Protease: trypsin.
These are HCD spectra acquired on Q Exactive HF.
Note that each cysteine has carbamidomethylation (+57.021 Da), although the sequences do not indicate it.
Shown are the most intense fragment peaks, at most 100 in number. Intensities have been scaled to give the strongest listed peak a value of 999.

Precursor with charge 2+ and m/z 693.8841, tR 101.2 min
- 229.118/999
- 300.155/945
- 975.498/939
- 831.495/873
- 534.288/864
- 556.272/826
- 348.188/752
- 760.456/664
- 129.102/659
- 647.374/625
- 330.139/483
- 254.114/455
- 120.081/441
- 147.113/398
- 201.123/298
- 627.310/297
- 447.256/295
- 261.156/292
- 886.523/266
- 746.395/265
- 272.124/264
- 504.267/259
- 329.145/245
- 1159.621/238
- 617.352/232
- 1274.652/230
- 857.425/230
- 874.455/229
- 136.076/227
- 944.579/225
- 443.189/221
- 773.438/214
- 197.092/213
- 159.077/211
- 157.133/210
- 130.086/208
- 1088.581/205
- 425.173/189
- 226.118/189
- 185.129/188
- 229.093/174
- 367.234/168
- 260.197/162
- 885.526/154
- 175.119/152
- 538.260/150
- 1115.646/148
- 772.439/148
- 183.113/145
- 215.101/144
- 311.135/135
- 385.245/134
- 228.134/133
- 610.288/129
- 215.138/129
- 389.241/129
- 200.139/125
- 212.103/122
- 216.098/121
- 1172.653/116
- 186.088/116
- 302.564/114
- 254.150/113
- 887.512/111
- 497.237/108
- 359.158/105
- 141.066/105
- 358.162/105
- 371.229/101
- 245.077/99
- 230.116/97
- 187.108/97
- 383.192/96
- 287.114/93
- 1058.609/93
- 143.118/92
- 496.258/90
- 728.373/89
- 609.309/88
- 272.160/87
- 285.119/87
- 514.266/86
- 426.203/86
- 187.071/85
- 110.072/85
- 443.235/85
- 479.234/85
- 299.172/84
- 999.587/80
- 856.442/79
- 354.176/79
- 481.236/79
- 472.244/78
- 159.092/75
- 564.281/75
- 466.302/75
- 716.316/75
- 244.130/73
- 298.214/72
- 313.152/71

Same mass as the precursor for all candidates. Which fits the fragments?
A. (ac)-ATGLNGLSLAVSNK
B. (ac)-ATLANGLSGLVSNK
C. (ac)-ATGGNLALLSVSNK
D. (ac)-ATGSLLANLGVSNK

C

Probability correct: 99%
Assigned peaks: y(1)-H2O 129.102, y(1)-NH3 130.086, internal TG-H2O 141.066, y(1) 147.113, internal LA-CO 157.133, internal TG 159.077, internal LS-H2O 183.113, internal LA 185.129, a(2) 187.108, b(2)-H2O 197.092, internal NL-CO 200.139, internal LS 201.123, b(2) 215.101, internal TGG 216.098, internal NL 228.134, internal GGN 229.093, a(3) 244.130, b(3)-H2O 254.114, y(2) 261.156, b(3) 272.124, internal LAL 298.214, internal NLA 299.172, b(4)-H2O 311.135, b(4) 329.145, internal TGGN 330.139, y(3) 348.188, internal ALLS 385.245, b(5) 443.189, y(4) 447.256, y(5) 534.288, b(6)-H2O 538.260, b(6) 556.272, b(7)-NH3 610.288, b(7) 627.310, y(6) 647.374, y(7) 760.456, y(8) 831.495, y(9) 944.579, y(11) 1115.646, y(12) 1172.653
Probably co-isolated: IDALTQELDELK [z=2] - b(2) 229.118, y(2) 260.197, b(3) 300.155, y(3) 389.241, y(4) 504.267, y(5) 617.352, y(6) 746.395, y(7) 874.455, y(8) 975.498, y(9) 1088.581, y(10) 1159.621, y(11) 1274.652